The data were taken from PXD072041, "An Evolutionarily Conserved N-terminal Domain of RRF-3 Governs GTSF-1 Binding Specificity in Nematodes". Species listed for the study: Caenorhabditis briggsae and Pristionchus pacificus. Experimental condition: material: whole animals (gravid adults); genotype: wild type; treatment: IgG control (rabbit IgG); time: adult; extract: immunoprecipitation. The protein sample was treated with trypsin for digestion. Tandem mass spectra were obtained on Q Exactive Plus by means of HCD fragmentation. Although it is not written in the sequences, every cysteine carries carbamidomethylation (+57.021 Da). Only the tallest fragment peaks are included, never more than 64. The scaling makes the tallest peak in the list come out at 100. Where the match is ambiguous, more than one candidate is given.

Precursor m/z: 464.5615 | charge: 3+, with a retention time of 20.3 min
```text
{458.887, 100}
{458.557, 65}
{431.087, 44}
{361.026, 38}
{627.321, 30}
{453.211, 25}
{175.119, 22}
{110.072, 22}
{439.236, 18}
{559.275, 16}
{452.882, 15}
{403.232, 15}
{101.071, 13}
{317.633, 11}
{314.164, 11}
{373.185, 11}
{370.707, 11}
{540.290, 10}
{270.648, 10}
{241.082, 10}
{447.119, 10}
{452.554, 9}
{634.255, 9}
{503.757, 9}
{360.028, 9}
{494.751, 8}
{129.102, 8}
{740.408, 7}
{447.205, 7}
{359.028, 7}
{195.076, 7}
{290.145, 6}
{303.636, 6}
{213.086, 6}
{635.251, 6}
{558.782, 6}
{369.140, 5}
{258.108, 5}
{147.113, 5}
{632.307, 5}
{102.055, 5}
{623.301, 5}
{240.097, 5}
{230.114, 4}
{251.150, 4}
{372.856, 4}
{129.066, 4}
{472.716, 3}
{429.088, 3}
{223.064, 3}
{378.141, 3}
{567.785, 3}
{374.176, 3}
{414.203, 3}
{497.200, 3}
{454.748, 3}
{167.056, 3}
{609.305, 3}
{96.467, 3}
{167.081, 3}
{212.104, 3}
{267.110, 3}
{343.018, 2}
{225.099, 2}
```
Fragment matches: 175.12 y1; 290.15 y2; 403.23 y3; 540.29 y4; 270.65 y4++; 627.32 y5; 314.16 y5++; 740.41 y6; 370.71 y6++; 439.24 y7++; 503.76 y8++; 567.79 y9++; 632.31 y10++; 258.11 b2; 609.31 y5-H2O; 494.75 y8-H2O++; 558.78 y9-H2O++; 559.28 y9-NH3++; 623.30 y10-H2O++; 240.10 b2-H2O; 241.08 b2-NH3; 369.14 b3-NH3; 497.20 b4-H2O; 634.26 b5-H2O; 317.63 b5-H2O++; 374.18 b6-H2O++; 101.07 a1; 230.11 a2; 458.56 p-H2O+++; 458.89 p-NH3+++; 225.10 internal-SH; 251.15 internal-HI; 267.11 internal-EH; 453.21 internal-SHID; 102.06 imm E; 110.07 imm H
Top hit: QEQEHISHIDR, near certain
Modified residues: none; Formula: C57H90N20O21; Calculated monoisotopic mass: 1390.6589 Da; Bond coverage: 10 of 10; Observed mass: 1390.663 Da